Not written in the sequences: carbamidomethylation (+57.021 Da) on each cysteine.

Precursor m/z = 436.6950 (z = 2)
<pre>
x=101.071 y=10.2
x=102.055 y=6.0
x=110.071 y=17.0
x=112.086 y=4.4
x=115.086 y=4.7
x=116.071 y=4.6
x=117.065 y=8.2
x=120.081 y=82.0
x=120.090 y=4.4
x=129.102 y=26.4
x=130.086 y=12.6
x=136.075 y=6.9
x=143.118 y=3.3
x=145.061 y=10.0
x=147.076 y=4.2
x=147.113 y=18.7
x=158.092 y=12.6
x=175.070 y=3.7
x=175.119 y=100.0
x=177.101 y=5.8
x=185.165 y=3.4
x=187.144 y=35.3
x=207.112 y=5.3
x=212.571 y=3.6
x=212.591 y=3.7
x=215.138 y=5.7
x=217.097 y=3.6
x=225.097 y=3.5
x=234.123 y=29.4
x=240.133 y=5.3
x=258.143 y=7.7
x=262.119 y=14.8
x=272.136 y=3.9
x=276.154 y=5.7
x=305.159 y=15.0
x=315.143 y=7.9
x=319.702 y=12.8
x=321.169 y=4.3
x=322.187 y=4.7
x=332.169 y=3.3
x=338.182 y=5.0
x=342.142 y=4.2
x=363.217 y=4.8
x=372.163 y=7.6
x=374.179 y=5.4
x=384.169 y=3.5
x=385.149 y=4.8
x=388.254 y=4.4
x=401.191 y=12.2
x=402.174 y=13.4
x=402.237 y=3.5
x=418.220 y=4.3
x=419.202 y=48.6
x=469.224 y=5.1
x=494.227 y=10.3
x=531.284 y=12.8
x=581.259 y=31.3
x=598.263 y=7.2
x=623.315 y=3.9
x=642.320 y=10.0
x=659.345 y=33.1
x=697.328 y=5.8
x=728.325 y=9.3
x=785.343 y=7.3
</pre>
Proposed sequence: SGFSSMEK (prob. 99%)
Chemical formula: C36H57N9O14S
Precursor error: +1.0 ppm
Share of listed intensity explained: 31%
Backbone bonds with an ion: 6 of 7
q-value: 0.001
Source protein: Sacsin (Sacs, Q9JLC8)
Position in protein: 2826-2833
Species: Mus musculus
Order not shown by the fragments: S5-M6
Interpreted peaks: 102.055 E immonium, 117.065 a2, 120.081 F immonium, 129.102 y1-H2O, 130.086 y1-NH3, 145.061 b2, 147.113 y1, 258.143 y2-H2O, 276.154 y2, 384.169 y7-H2O 2+, 494.227 y4, 581.259 y5, 728.325 y6, 785.343 y7

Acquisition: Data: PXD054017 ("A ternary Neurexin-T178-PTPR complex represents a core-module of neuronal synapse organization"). Species in the dataset: Mus musculus and Rattus norvegicus. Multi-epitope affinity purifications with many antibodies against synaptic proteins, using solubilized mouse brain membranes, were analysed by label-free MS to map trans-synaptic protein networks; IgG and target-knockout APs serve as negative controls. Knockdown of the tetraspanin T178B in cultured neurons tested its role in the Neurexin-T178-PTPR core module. Experimental condition: material: brain membrane fraction; treatment: none (input membranes); method: Q Exactive HF-X, HCD top25. The protease used was trypsin. Fragment ions were generated by HCD.